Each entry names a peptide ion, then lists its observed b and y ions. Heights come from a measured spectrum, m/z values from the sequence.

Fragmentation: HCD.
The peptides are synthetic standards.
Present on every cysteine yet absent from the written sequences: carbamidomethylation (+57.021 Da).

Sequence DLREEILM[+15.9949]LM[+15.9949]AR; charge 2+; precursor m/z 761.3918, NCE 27
175.119 5 y1
229.118 1 b2
246.156 1 y2
385.219 3 b3
506.276 1 y4
514.262 1 b4
638.817 1 b10^2
643.305 4 b5
647.336 3 y10^2
653.311 1 y5
703.878 100 y11^2
756.389 2 b6
766.395 2 y6
869.473 1 b7
879.479 3 y7
1008.522 1 y8
1129.592 1 b9
1137.564 2 y9
1276.628 2 b10

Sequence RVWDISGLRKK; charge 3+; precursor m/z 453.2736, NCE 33
147.113 4 y1
221.632 2 b3^2
256.177 6 b2
272.700 1 y4^2
275.208 1 y2
279.145 1 b4^2
301.211 2 y5^2
344.727 8 y6^2
379.203 1 b6^2
401.269 4 y7^2
431.309 2 y3
442.256 6 b3
458.782 1 y8^2
544.393 3 y4
551.822 3 y9^2
557.283 100 b4
601.414 22 y5
606.354 6 b10^2
670.367 8 b5
688.446 47 y6
757.399 1 b6
801.531 3 y7
814.421 1 b7
916.557 2 y8

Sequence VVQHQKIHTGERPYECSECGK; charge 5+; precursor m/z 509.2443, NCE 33
147.113 42 y1
199.144 16 b2
204.134 56 y2
364.165 100 y3
493.208 29 y4
570.572 10 y14^3
580.240 16 y5
592.320 14 b5
601.648 13 b15^3
608.266 16 y15^3
736.301 17 y12^2
739.337 65 y18^3
786.825 46 y13^2
855.354 21 y14^2

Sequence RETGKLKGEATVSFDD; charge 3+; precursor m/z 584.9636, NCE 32
134.045 55 y1
249.072 100 y2
396.140 12 y3
500.283 8 b9^2
535.801 20 b10^2
572.315 12 b5
586.325 67 b11^2
635.859 100 b12^2
679.375 100 b13^2
685.399 9 b6
752.910 55 b14^2
810.423 33 b15^2
1070.595 8 b10

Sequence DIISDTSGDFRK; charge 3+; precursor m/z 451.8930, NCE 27
147.113 2 y1
225.645 1 y3^2
229.118 22 b2
303.214 1 y2
311.669 1 y5^2
342.202 2 b3
355.185 3 y6^2
405.709 15 y7^2
450.282 10 y3
463.222 15 y8^2
506.738 73 y9^2
563.280 100 y10^2
565.309 2 y4
622.331 13 y5
709.363 18 y6
810.410 12 y7
925.437 15 y8
1012.469 18 y9

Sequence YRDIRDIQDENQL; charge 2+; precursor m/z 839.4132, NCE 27
260.160 3 y2
320.172 7 b2
374.203 3 y3
410.209 3 b6^2
435.199 55 b3
503.246 4 y4
530.780 6 b8^2
548.283 2 b4
588.294 100 b9^2
618.273 2 y5
652.815 17 b10^2
704.384 5 b5
709.837 11 b11^2
746.332 3 y6
773.866 20 b12^2
819.411 24 b6
859.416 11 y7
932.495 2 b7
1060.553 1 b8
1130.544 2 y9
1175.580 6 b9
1243.628 33 y10
1358.655 7 y11

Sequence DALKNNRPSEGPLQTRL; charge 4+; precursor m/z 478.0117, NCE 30
132.102 29 y1
187.071 7 b2
288.203 2 y2
300.155 2 b3
364.227 2 y6^2
375.860 1 b10^3
389.251 23 y3
394.867 1 b11^3
406.722 1 b7^2
428.250 2 b4
498.765 10 b9^2
517.309 53 y4
549.301 3 y10^2
563.286 5 b10^2
591.797 100 b11^2
630.393 10 y5
640.323 5 b12^2
696.865 6 b13^2

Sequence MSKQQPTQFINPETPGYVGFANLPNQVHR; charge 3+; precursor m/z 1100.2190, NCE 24
175.119 16 y1
312.178 16 y2
347.175 8 b3
375.704 5 y6^2
411.246 6 y3
432.246 4 y7^2
475.233 11 b4
598.320 6 y10^2
603.292 39 b5
626.831 10 y11^2
652.327 4 b11^2
676.365 11 y12^2
700.345 4 b6
750.401 90 y6
757.897 4 y13^2
765.375 6 b13^2
801.392 4 b7
815.898 15 b14^2
834.934 100 y15^2
863.485 15 y7
885.458 20 y16^2
929.451 13 b8
974.467 16 b17^2
977.528 32 y8
998.505 59 y18^2
1024.001 14 b18^2
1048.565 29 y9
1052.512 5 b19^2
1055.527 27 y19^2
1076.519 11 b9
1112.069 11 y20^2
1126.046 7 b20^2
1161.565 6 b21^2
1185.603 7 y21^2
1189.603 27 b10
1195.633 11 y10
1218.586 13 b22^2
1252.655 63 y11
1275.128 16 b23^2
1303.646 50 b11
1348.683 52 y24^2
1351.723 19 y12
1476.741 7 y26^2
1529.742 7 b13
1562.769 3 b28^2
1571.808 4 y14
1630.789 28 b14
1668.860 34 y15
1769.908 4 y16

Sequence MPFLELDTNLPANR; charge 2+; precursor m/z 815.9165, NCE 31
175.119 13 y1
229.101 18 b2
289.162 5 y2
360.199 6 y3
376.169 100 b3
457.252 93 y4
489.253 20 b4
570.336 19 y5
618.296 22 b5
684.379 21 y6
701.870 1 y12^2
731.380 6 b6
750.396 18 y13^2
785.426 72 y7
846.407 7 b7
900.453 85 y8
947.454 1 b8
1013.537 92 y9
1061.497 2 b9
1142.580 100 y10
1174.581 4 b10
1255.664 63 y11
1402.733 45 y12
1499.785 9 y13

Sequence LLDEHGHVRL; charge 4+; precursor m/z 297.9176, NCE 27
132.102 1 y1
227.175 1 b2
240.142 1 y6^3
262.669 3 y4^2
283.156 1 y7^3
288.203 9 y2
291.180 6 y5^2
321.498 7 y8^3
359.193 7 y9^3
359.709 62 y6^2
387.271 17 y3
424.230 12 y7^2
481.744 100 y8^2
524.330 16 y4
581.352 62 y5
718.411 10 y6

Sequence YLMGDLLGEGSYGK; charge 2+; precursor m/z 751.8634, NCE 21
147.113 10 y1
204.134 11 y2
277.155 100 b2
349.161 3 y7^2
367.198 7 y3
408.195 19 b3
454.230 4 y4
465.217 6 b4
511.251 19 y5
580.244 15 b5
613.790 67 y12^2
640.294 7 y6
670.332 14 y13^2
693.328 18 b6
697.315 86 y7
806.412 26 b7
810.399 41 y8
863.433 7 b8
923.483 18 y9
992.476 6 b9
1038.510 14 y10
1049.497 3 b10
1095.532 69 y11
1136.529 4 b11
1226.572 93 y12
1299.593 4 b12

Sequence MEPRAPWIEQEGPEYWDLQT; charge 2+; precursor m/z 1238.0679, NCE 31
120.066 8 y1
248.124 54 y2
261.090 18 b2
361.208 17 y3
514.244 40 b4
585.281 57 b5
662.314 18 y5
682.334 9 b6
712.835 8 b12^2
825.883 21 b14^2
868.413 47 b7
907.414 16 b15^2
981.497 100 b8
1000.454 23 b16^2
1051.473 13 y8
1057.967 21 b17^2
1108.026 13 y18^2
1110.540 67 b9
1114.510 17 b18^2
1238.599 87 b10
1367.641 75 b11
1424.663 59 b12
1650.758 23 b14
1813.821 14 b15

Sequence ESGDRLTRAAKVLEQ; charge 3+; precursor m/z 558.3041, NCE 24
147.076 65 y1
276.119 5 y2
389.130 2 b4
389.203 2 y3
458.236 3 b8^2
529.273 1 b10^2
593.320 3 b11^2
699.397 25 b13^2
700.404 4 y12^2
758.441 1 y7
763.918 100 b14^2